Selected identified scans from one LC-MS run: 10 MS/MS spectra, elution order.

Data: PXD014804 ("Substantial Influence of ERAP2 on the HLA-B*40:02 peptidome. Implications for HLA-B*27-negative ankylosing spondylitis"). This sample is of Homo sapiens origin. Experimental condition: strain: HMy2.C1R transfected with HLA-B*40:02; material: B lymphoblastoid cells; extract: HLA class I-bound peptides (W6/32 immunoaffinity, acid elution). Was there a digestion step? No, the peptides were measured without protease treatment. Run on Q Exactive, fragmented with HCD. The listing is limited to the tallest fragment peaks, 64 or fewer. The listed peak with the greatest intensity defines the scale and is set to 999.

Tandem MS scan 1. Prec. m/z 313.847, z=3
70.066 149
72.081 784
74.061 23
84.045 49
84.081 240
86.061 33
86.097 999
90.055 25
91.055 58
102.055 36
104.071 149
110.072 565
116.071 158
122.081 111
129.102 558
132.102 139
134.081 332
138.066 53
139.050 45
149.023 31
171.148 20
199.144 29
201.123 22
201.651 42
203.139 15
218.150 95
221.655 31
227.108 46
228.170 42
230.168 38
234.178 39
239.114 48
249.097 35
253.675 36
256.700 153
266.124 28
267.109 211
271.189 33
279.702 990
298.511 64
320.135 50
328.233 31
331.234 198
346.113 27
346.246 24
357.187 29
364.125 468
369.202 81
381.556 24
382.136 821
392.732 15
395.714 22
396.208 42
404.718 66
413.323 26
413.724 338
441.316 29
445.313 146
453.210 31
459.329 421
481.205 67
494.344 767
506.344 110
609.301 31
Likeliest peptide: HEDVKKAL [99%]
Chemical formula: C41H70N12O13; Matched intensity: 63%; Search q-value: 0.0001; Source protein: DNA replication licensing factor MCM7 (MCM7, P33993); Species: Homo sapiens; Measured neutral mass: 938.519 Da
Explained peaks:
72.081 imm(V)
84.045 imm(E-H2O)
84.081 imm(K-NH3)
86.097 imm(L/I)
102.055 imm(E)
110.072 imm(H)
132.102 y1
203.139 y2
221.655 y4-NH3(2+)
228.170 int. VK
230.168 y4(2+)
239.114 a2
249.097 b2-H2O
267.109 b2
271.189 y5-NH3(2+)
279.702 y5(2+)
328.233 int. KKA
331.234 y3
364.125 b3-H2O
369.202 b6(2+)
382.136 b3
392.732 y7-H2O(2+)
395.714 b7-H2O(2+)
396.208 b7-NH3(2+)
404.718 b7(2+)
441.316 y4-H2O
453.210 a4
459.329 y4
481.205 b4
609.301 b5

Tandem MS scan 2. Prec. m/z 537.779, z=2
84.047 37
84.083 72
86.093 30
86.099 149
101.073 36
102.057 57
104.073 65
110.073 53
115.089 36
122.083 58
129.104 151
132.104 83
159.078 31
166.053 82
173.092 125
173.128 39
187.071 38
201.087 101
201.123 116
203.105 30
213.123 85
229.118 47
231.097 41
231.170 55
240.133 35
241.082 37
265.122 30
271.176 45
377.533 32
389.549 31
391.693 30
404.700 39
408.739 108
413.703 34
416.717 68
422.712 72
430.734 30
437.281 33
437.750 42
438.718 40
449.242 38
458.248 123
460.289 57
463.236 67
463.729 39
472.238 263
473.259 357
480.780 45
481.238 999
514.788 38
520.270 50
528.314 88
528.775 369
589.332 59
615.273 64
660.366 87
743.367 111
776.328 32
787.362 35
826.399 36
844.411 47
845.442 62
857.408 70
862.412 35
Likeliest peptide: EERAETARL [99%]
Chemical formula: C43H75N15O17; Matched intensity: 34%; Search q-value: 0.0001; Source protein: T-complex protein 1 subunit beta (CCT2, P78371); Species: Homo sapiens; Measured neutral mass: 1073.543 Da
Explained peaks:
86.099 imm(L/I)
132.104 y1
231.097 a2
241.082 b2-H2O
271.176 y2-NH3
408.739 y7(2+)
460.289 y4
463.236 b8-H2O(2+)
463.729 b8-NH3(2+)
472.238 b8(2+)
473.259 y8(2+)
528.775 precursor-H2O(2+)
589.332 y5
615.273 b5
660.366 y6
787.362 b7

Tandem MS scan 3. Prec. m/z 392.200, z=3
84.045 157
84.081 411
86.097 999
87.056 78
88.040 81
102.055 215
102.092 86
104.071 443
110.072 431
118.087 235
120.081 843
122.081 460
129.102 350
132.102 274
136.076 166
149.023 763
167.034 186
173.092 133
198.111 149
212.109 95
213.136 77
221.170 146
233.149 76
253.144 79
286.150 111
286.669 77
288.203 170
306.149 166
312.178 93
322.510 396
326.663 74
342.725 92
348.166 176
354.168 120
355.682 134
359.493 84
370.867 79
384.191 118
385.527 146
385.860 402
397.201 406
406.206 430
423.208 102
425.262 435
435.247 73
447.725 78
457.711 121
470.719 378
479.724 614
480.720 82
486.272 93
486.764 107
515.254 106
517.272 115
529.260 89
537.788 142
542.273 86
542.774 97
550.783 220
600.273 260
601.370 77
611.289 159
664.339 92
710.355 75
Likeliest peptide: RETSHVTM[+15.9949]VV [99%]
Chemical formula: C48H83N15O17S; Matched intensity: 27%; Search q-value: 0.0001; Source protein: E3 ubiquitin-protein transferase MAEA (MAEA, Q7L5Y9); Species: Homo sapiens; Measured neutral mass: 1173.578 Da
Explained peaks:
84.045 imm(E-H2O)
102.055 imm(E)
110.072 imm(H)
118.087 y1
286.150 b2
306.149 b5(2+)
355.682 b6(2+)
370.867 precursor-CH4SO(3+)
397.201 b7-H2O(2+)
406.206 b7(2+)
470.719 b8-H2O(2+)
479.724 b8(2+)
529.260 b9(2+)
611.289 b5
710.355 b6

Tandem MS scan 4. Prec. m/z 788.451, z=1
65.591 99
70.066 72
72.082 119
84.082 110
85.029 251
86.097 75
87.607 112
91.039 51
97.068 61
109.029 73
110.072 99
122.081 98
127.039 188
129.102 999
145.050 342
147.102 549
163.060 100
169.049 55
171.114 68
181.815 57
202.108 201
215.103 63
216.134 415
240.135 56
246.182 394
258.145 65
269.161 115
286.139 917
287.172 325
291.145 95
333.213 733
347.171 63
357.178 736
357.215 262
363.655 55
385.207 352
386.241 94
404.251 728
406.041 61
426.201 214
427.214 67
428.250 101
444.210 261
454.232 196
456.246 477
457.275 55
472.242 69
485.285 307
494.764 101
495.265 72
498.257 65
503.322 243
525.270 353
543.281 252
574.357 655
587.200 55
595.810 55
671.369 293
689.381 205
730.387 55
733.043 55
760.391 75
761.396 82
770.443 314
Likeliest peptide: VDAVASKV [99%]
Chemical formula: C34H61N9O12; Matched intensity: 60%; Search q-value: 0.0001; Source protein: Charged multivesicular body protein 1a (CHMP1A, Q9HD42); Species: Homo sapiens; Measured neutral mass: 787.444 Da
Explained peaks:
72.082 imm(V)
84.082 imm(K-NH3)
171.114 int. AV
215.103 b2
216.134 int. SK
246.182 y2
258.145 a3
269.161 int. ASK-H2O
286.139 b3
287.172 int. ASK
333.213 y3
357.178 int. DAVA
357.215 a4
385.207 b4
386.241 y4-H2O
404.251 y4
428.250 a5
456.246 b5
503.322 y5
525.270 b6-H2O
543.281 b6
574.357 y6
671.369 b7
689.381 y7
770.443 precursor-H2O

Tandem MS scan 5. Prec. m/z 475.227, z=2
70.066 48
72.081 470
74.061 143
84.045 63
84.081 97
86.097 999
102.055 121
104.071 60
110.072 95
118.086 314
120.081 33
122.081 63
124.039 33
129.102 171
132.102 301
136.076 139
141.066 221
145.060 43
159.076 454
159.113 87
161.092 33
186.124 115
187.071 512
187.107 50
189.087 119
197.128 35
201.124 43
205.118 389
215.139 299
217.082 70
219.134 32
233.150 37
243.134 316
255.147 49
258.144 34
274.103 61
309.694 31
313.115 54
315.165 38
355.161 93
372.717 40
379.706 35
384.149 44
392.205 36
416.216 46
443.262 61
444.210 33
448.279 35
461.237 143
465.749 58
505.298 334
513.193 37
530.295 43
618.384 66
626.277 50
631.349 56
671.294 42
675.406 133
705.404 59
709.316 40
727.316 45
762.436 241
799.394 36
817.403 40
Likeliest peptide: IEAGDGTTSV [90%]
Chemical formula: C38H64N10O18; Matched intensity: 40%; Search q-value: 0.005; Source protein: T-complex protein 1 subunit delta (CCT4, P50991); Species: Homo sapiens; Measured neutral mass: 948.439 Da
Explained peaks:
72.081 imm(V)
74.061 imm(T)
84.045 imm(E-H2O)
86.097 imm(L/I)
102.055 imm(E)
118.086 y1
187.107 y2-H2O
205.118 y2
215.139 a2
243.134 b2
626.277 b7-H2O
727.316 b8-H2O
Further peaks fit a co-eluting peptide: GESGLGKSTL [z=2] - y1 132.102, b2 187.071, y2 233.150, b3 274.103, b5 444.210, y4 448.279, y5 505.298, y6 618.384, y7 675.406, y8 762.436, b9 817.403

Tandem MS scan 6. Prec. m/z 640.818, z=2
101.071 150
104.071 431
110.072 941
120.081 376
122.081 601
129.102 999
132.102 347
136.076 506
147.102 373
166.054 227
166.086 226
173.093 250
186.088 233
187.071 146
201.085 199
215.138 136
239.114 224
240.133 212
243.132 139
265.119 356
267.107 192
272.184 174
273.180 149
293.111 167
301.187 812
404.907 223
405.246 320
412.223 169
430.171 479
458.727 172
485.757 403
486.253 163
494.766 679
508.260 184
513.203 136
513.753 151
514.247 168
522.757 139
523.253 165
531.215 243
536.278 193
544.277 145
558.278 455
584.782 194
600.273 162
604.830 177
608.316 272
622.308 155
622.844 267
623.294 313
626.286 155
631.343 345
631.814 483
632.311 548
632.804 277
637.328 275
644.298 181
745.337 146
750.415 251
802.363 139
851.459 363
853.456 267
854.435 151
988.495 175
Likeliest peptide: YEHTLTGKNAF [99%]
Chemical formula: C58H85N15O18; Matched intensity: 49%; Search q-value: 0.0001; Source protein: Antizyme inhibitor 1 (AZIN1, O14977); Species: Homo sapiens; Measured neutral mass: 1279.621 Da
Explained peaks:
110.072 imm(H)
120.081 imm(F)
136.076 imm(Y)
166.086 y1
186.088 int. NA
215.138 int. TL
239.114 int. HT
265.119 a2
267.107 int. EH
293.111 b2
430.171 b3
485.757 y9-H2O(2+)
486.253 y9-NH3(2+)
494.766 y9(2+)
513.203 b4-H2O
513.753 b9-H2O(2+)
514.247 b9-NH3(2+)
522.757 b9(2+)
531.215 b4
536.278 y5
558.278 b10(2+)
626.286 b5-H2O
631.814 precursor-H2O(2+)
632.311 precursor-NH3(2+)
637.328 y6
644.298 b5
745.337 b6
750.415 y7
802.363 b7
851.459 y8

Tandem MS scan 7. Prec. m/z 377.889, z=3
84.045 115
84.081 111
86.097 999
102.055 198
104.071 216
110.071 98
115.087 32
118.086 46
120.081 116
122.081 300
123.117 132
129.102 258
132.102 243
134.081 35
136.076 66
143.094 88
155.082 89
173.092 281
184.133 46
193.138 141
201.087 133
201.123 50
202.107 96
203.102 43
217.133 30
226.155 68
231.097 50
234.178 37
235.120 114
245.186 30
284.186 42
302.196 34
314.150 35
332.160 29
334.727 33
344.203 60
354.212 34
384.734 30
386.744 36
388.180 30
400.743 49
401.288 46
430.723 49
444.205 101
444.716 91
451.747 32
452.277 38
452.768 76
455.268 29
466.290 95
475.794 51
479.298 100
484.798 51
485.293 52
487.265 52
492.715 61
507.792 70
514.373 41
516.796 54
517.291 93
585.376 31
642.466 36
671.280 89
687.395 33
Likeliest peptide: AEPKQVPHIL [90%]
Chemical formula: C52H86N14O14; Matched intensity: 41%; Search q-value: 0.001; Source protein: BLOC-2 complex member HPS3 (HPS3, Q969F9); Species: Homo sapiens; Measured neutral mass: 1130.645 Da
Explained peaks:
84.045 imm(E-H2O)
84.081 imm(K-NH3)
86.097 imm(L/I)
102.055 imm(E)
110.071 imm(H)
132.102 y1
173.092 a2
201.087 b2
245.186 y2
354.212 y9(3+)
466.290 y8(2+)
479.298 y4
687.395 int. PKQVPH

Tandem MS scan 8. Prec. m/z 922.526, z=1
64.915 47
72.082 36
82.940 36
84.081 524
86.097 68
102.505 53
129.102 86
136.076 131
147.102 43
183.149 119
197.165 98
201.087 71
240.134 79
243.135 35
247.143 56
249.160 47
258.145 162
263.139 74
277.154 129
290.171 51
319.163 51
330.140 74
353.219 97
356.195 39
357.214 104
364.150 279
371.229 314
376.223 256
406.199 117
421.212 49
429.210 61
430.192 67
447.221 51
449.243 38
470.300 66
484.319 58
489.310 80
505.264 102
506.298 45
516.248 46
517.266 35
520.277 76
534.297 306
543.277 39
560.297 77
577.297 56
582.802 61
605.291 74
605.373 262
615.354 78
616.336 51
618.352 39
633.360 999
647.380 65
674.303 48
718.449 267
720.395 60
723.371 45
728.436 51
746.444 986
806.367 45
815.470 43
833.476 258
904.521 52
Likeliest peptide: KEIYVISA [99%]
Chemical formula: C43H71N9O13; Matched intensity: 67%; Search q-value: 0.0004; Source protein: ATP synthase peripheral stalk subunit b, mitochondrial (ATP5PB, P24539); Species: Homo sapiens; Measured neutral mass: 921.519 Da
Explained peaks:
72.082 imm(V)
84.081 imm(K-NH3)
86.097 imm(L/I)
136.076 imm(Y)
243.135 int. EI
249.160 int. IY-CO
258.145 b2
263.139 int. YV
277.154 int. IY
290.171 y3
371.229 b3
376.223 int. IYV
406.199 int. EIY
489.310 int. IYVI
505.264 int. EIYV
506.298 a4
517.266 b4-NH3
534.297 b4
615.354 b5-H2O
616.336 b5-NH3
633.360 b5
647.380 y6-H2O
718.449 a6
728.436 b6-H2O
746.444 b6
815.470 b7-H2O
833.476 b7
904.521 precursor-H2O
Further peaks fit a co-eluting peptide: AEYLGANSV [z=1] - b2 201.087, y3 319.163, b3 364.150, y5 447.221, b6 605.291, y7 723.371, b8 806.367

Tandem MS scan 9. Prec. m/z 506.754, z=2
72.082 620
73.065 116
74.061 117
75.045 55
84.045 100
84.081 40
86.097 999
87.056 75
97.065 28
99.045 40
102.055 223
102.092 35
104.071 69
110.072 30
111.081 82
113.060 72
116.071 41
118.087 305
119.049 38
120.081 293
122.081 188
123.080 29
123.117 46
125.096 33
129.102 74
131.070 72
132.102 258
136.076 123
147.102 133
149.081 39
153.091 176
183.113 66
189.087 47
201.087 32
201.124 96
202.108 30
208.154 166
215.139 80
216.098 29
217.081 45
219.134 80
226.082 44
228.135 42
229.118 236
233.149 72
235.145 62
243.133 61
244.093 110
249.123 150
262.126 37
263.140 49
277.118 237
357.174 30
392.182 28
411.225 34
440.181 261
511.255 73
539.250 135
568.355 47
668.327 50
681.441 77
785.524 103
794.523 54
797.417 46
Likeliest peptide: FEYVINEV [85%]
Chemical formula: C48H69N9O15; Matched intensity: 58%; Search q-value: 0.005; Source protein: DDB1- and CUL4-associated factor 15 (DCAF15, Q66K64); Species: Homo sapiens; Measured neutral mass: 1011.493 Da
Explained peaks:
72.082 imm(V)
84.045 imm(E-H2O)
86.097 imm(L/I)
87.056 imm(N)
102.055 imm(E)
118.087 y1
120.081 imm(F)
136.076 imm(Y)
216.098 int. NE-CO
226.082 int. NE-H2O
228.135 int. IN
229.118 y2-H2O
235.145 int. YV-CO
244.093 int. NE
249.123 a2
263.140 int. YV
277.118 b2
357.174 int. INE
392.182 int. EYV
440.181 b3
511.255 a4
539.250 b4

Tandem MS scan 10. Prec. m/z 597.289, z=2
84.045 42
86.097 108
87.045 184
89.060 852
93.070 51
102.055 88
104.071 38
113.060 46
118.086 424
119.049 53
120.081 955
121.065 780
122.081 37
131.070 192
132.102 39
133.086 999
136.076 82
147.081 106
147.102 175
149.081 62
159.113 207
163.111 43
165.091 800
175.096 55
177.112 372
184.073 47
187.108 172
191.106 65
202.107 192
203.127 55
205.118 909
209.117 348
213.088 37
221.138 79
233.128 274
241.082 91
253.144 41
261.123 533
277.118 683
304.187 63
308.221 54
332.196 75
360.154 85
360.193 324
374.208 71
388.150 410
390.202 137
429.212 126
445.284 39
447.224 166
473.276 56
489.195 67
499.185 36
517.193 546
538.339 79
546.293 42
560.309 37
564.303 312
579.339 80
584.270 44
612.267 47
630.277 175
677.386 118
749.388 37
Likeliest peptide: [-17.0265]-QEFELPYVSV [99%]
Chemical formula: C57H80N10O18; Matched intensity: 41%; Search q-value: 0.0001; Source protein: Sorting nexin-17 (SNX17, Q15036); Species: Homo sapiens; Measured neutral mass: 1192.563 Da
Explained peaks:
84.045 a1
86.097 imm(L/I)
102.055 imm(E)
118.086 y1
120.081 imm(F)
136.076 imm(Y)
187.108 y2-H2O
205.118 y2
213.088 a2
241.082 b2
304.187 y3
360.154 a3
360.193 int. PYV
374.208 int. LPY
388.150 b3
390.202 int. FEL
447.224 int. PYVS
473.276 int. LPYV
489.195 a4
499.185 b4-H2O
517.193 b4
546.293 y5-H2O
564.303 y5
612.267 b5-H2O
630.277 b5
677.386 y6